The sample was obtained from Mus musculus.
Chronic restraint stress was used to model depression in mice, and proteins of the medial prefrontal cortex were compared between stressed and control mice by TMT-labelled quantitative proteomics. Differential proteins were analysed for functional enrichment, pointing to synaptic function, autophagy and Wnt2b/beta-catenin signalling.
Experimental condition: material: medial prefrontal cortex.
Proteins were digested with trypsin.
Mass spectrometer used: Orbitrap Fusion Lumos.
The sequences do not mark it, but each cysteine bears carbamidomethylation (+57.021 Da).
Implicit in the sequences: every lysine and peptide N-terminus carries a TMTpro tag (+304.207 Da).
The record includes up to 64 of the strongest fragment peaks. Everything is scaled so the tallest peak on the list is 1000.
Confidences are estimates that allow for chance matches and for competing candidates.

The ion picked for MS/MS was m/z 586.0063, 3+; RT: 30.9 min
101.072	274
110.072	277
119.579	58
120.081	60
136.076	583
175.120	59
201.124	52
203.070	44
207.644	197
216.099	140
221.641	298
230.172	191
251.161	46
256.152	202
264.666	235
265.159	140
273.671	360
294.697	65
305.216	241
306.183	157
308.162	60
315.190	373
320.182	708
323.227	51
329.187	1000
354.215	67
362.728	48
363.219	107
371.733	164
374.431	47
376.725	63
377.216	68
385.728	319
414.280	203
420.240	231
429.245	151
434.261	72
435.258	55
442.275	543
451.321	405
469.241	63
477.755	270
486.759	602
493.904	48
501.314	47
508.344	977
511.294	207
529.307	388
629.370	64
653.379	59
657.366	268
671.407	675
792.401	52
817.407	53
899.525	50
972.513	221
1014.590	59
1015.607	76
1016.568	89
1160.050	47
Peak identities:
329.187: b3²⁺
508.344: y2
320.182: b3-H2O²⁺
671.407: y3
486.759: b6²⁺
136.076: Imm-Y
442.275: b1
451.321: y1
529.307: b2
385.728: b4²⁺
221.641: b1²⁺
110.072: Imm-H
101.072: Imm-Q
477.755: b6-H2O²⁺
657.366: b3
305.216: cleaved tag
420.240: b5-H2O²⁺
972.513: b6
511.294: b2-H2O
414.280: a1
256.152: b2-H2O²⁺
429.245: b5²⁺
216.099: SQ internal
265.159: b2²⁺
377.216: b4-NH3²⁺
629.370: a3
376.725: b4-H2O²⁺
201.124: LS internal
899.525: y5
501.314: a2
Leading candidate: HSQLSDLYGK (0.99)
Precursor error: +9.0 ppm
Share of listed intensity explained: 76%
Bond coverage: 9 of 9
Protein match: Glutamate receptor ionotropic, NMDA 2B (Grin2b, Q01097)
Species: Mus musculus
Neutral mass: 1754.997 Da